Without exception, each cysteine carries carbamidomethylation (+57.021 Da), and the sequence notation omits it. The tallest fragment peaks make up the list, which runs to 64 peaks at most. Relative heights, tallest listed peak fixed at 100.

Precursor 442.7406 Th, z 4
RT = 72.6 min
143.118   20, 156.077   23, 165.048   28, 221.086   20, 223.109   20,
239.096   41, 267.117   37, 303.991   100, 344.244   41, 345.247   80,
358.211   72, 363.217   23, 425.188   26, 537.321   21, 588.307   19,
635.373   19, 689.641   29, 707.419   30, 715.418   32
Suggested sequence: YGREDLDVIGLSFRK
Chance of being right: 40%
Next best: YGREDLDVLGLSFRK - 20%; another sequence or form - 40%
I/L variants: identical fragment masses.
Measured neutral mass: 1766.933 Da
Peak identities for the first candidate: 425.188 [b7 2+], 537.321 [y4], 707.419 [y6]

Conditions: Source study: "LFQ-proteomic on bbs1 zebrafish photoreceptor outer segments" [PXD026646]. Organism: Danio rerio. Conditions of this sample: material: photoreceptor outer segments (retina); genotype: bbs1 knockout; time: adult, 5 months; extract: sucrose gradient enriched outer segments. Proteins were digested with trypsin. Measured on Q Exactive HF (HCD).